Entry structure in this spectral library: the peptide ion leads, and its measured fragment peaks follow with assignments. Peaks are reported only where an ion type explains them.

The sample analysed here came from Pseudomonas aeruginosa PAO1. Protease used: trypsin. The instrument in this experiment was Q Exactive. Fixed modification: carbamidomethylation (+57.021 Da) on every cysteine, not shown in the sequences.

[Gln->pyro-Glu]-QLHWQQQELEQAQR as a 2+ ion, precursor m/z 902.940
<pre>
#1 175.119 (rel. int. 3451) "y_1"
#2 334.187 (rel. int. 2875) "a_3"
#3 362.183 (rel. int. 9999) "b_3"
#4 502.272 (rel. int. 1715) "y_4"
#5 520.266 (rel. int. 3240) "a_4"
#6 548.262 (rel. int. 4837) "b_4"
#7 676.321 (rel. int. 3313) "b_5"
#8 744.398 (rel. int. 1056) "y_6"
#9 790.886 (rel. int. 2777) "y_12++"
#10 804.370 (rel. int. 1165) "b_6"
#11 873.439 (rel. int. 1459) "y_7"
#12 894.435 (rel. int. 3844) "prec-NH3++"
#13 1001.498 (rel. int. 3700) "y_8"
#14 1129.557 (rel. int. 7157) "y_9"
#15 1257.615 (rel. int. 3589) "y_10"
#16 1443.698 (rel. int. 5249) "y_11"
</pre>
ID confidence: confident

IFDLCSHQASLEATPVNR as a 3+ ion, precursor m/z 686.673
<pre>
#1 175.119 (rel. int. 2299) "y_1"
#2 200.103 (rel. int. 1305) "internal QA"
#3 233.165 (rel. int. 7854) "a_2"
#4 261.160 (rel. int. 2264) "b_2"
#5 376.186 (rel. int. 2169) "b_3"
#6 485.282 (rel. int. 9999) "y_4"
#7 586.331 (rel. int. 3865) "y_5"
#8 657.369 (rel. int. 6176) "y_6"
#9 785.375 (rel. int. 1876) "y_14++"
#10 786.409 (rel. int. 5364) "y_7"
#11 899.431 (rel. int. 6348) "y_16++"
#12 972.962 (rel. int. 3248) "y_17++"
#13 986.532 (rel. int. 3422) "y_9"
#14 1057.567 (rel. int. 3381) "y_10"
#15 1141.515 (rel. int. 2011) "b_10-H2O"
#16 1185.626 (rel. int. 1910) "y_11"
</pre>
ID confidence: confident